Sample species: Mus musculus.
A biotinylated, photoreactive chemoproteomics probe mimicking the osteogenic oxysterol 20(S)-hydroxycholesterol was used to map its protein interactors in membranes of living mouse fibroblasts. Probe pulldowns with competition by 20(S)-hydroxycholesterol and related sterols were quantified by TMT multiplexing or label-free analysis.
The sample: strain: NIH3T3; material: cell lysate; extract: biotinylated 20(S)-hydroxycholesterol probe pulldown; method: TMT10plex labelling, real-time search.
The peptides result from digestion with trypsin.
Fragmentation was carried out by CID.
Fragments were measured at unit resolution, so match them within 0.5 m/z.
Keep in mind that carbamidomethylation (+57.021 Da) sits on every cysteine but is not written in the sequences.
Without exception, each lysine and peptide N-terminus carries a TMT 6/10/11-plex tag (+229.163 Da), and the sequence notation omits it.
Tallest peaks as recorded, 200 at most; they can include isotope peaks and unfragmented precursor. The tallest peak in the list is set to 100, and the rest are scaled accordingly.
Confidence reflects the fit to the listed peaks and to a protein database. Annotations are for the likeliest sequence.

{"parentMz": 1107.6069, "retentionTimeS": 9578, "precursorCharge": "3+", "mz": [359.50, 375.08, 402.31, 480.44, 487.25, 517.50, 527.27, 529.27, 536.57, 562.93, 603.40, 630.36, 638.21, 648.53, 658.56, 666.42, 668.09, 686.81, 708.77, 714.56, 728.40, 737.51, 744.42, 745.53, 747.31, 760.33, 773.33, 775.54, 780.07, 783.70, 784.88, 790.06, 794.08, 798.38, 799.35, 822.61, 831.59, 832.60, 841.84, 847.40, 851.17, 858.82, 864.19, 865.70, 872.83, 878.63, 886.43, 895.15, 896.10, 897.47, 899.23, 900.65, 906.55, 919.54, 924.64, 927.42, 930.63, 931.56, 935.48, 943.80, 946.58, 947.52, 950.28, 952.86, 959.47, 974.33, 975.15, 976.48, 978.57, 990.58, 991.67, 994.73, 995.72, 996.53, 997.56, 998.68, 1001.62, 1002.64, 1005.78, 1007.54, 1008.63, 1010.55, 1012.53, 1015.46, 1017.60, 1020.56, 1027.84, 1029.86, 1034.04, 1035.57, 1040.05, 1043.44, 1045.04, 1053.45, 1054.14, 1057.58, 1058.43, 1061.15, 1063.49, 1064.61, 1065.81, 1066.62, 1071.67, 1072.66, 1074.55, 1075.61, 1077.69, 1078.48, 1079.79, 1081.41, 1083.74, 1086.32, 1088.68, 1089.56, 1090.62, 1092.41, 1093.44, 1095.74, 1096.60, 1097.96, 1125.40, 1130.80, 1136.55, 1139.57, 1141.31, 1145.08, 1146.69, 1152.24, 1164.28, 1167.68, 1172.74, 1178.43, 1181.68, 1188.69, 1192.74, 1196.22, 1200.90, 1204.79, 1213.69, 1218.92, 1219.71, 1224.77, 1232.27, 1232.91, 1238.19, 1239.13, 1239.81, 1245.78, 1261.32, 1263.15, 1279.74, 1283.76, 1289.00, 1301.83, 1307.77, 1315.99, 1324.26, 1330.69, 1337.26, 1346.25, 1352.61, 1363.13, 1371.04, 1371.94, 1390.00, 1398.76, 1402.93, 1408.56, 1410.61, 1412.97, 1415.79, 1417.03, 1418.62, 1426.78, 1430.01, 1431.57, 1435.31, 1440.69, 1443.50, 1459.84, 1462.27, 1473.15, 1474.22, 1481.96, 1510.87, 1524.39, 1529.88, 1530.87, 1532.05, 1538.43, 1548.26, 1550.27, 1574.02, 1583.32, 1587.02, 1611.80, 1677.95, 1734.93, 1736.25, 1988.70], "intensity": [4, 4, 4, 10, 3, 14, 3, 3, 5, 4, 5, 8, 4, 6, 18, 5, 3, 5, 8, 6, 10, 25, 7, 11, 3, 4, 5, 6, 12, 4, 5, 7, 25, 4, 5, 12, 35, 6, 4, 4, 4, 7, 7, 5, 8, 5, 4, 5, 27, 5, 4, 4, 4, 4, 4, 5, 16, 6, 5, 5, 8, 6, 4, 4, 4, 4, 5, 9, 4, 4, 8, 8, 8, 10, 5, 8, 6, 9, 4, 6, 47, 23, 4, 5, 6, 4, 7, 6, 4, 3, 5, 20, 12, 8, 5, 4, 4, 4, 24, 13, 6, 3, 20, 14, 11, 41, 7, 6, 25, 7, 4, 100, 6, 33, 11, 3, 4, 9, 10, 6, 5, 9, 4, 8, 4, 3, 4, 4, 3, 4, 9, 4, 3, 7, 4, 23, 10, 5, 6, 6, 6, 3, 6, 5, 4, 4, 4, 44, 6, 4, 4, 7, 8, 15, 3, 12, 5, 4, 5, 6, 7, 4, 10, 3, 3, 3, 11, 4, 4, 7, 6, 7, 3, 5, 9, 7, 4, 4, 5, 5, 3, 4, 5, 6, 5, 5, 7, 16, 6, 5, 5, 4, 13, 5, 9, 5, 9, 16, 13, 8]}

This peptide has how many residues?
A total of 27 residues.

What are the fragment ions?
517.50 -> y(5); 630.36 -> y(6) +L; 744.42 -> y(7) +N; 831.59 -> y(8) +S; 930.63 -> y(9) +V; 1043.44 -> y(10) +L; 1172.74 -> y(11) +E; 1301.83 -> y(12) +E; 1430.01 -> y(13) +Q; 1530.87 -> y(14) +T; 1677.95 -> y(15) +M[Oxidation]; 1734.93 -> y(16) +G; 745.53 -> b(3) +KGT; 480.44 -> b(5)^2 +IT; 1200.90 -> b(7) +IQ; 1315.99 -> b(8) +D; 658.56 -> b(8)^2; 1417.03 -> b(9) +T; 737.51 -> b(10)^2 +G; 1587.02 -> b(11) +I; 794.08 -> b(11)^2; 822.61 -> b(12)^2 +G; 896.10 -> b(13)^2 +M[Oxidation]; 1010.55 -> b(15)^2 +TQ; 1196.22 -> b(18)^2 +EEL; 1245.78 -> b(19)^2 +V; 1402.93 -> b(22)^2 +SNL; 1574.02 -> b(26)^2; 994.73 -> y(19)-H2O^2; 1130.80 -> b(17)-H2O^2; 728.40 -> b(3)-NH3 or b(10)-H2O^2; 832.60 -> y(8) isotope; 931.56 -> y(9) isotope; 1532.05 -> y(14) isotope

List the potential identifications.
KGTITIQDTGIGM[Oxidation]TQEELVSNLGTIAR
Conf.: high